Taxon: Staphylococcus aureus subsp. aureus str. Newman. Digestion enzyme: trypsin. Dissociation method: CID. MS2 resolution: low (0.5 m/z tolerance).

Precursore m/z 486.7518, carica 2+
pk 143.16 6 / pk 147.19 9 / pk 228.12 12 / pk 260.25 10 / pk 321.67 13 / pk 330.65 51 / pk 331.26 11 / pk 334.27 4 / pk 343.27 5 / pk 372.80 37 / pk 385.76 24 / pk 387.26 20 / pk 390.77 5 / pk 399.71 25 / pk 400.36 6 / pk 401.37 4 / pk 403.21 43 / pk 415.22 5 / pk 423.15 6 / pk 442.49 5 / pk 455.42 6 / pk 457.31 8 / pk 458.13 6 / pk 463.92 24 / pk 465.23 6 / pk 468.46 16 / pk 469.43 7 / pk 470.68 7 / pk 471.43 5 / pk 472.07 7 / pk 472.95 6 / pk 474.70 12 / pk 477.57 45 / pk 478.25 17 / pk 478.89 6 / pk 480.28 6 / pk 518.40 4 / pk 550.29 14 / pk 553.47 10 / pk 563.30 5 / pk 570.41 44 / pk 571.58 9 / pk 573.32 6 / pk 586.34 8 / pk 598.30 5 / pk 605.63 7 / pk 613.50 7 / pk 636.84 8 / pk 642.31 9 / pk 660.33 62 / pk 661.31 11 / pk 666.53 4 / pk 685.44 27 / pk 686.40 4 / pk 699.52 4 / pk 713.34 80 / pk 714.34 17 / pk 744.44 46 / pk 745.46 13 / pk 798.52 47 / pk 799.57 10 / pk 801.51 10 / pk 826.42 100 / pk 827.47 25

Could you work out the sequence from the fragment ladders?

From precursor m/z 486.7518 and charge 2+, the neutral mass comes to 971.489 Da.

y ladder as read from the C-terminus, with water plus a proton (19.018) as the base:
y1 147.19: +128.17 = K/Q
y2 260.25: +113.06 = L/I
y3 423.15: +162.90 = Y
y4 570.41: +147.26 = F
y5 685.44: +115.03 = D
Going from the last y ion to the whole peptide (MH+): 287.06 = a gap (could be M + R, or T + W, in either order)

Start at 1.007 (a proton) and follow the b series from the N-terminus:
b ion 403.21: +402.20 = a stretch of undetermined residues
b ion 550.29: +147.08 = F
b ion 713.34: +163.05 = Y
b ion 826.42: +113.08 = L/I
End of the b ladder to MH+ - H2O: 128.07 = K/Q

Putting the steps together: {287.06}DFYL(K/Q). This is not a full sequence. Leu and Ile weigh the same, so both are written L.

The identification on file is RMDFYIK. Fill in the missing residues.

Gap 287.06 -> RM (287.142)
Its calculated mass is 971.490 Da, and the precursor gives 971.489.

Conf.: 95%
Fragment ions: y1+ at 147.19, y2+ at 260.25, y3+ at 423.15, y4+ at 570.41, y5+ at 685.44, y5++ at 343.27, b3+ at 403.21, b4+ at 550.29, b5+ at 713.34, b6+ at 826.42, prec-H2O++ at 477.57, y4+ isotope at 571.58, y5+ isotope at 686.40, b5+ isotope at 714.34, b6+ isotope at 827.47